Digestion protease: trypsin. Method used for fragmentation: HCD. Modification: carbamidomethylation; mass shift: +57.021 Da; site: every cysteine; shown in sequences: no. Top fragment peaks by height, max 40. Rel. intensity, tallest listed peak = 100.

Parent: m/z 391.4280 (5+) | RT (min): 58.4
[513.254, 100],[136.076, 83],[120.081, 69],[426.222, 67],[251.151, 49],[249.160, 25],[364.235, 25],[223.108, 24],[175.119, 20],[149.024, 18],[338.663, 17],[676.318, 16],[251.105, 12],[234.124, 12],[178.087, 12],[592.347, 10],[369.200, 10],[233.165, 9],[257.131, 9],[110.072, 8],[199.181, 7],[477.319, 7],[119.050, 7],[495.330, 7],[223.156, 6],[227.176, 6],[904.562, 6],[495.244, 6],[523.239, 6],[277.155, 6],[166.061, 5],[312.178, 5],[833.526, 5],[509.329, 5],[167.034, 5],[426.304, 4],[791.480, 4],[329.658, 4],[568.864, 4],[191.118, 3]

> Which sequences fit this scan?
{"LHLLDKLLAFLYSGGHR": "99%"}

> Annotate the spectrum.
imm H	110.072
imm F	120.081
imm Y	136.076
y1+	175.119
internal LL-CO	199.181
internal YS-CO	223.108
a2+	223.156
internal LL	227.176
internal LY-CO	249.160
internal YS	251.105
b2+	251.151
y5++	257.131
internal LY	277.155
y2+	312.178
y6-H2O++	329.658
y6++	338.663
b3+	364.235
y3+	369.200
y4+	426.222
b4+	477.319
y5-H2O+	495.244
b9++	509.329
y5+	513.254
b5+	592.347
y6+	676.318
b7+	833.526

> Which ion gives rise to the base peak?
That peak, m/z 513.254, is y5+: the last 5 residues (SGGHR), charge 1+.

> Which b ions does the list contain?
b2, b3, b4, b5, b7 and b9.

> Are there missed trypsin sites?
1 altogether: after K6.

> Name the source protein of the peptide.
Chromodomain-helicase-DNA-binding protein 1-like (CHD1L, Q86WJ1), residues 349 to 365.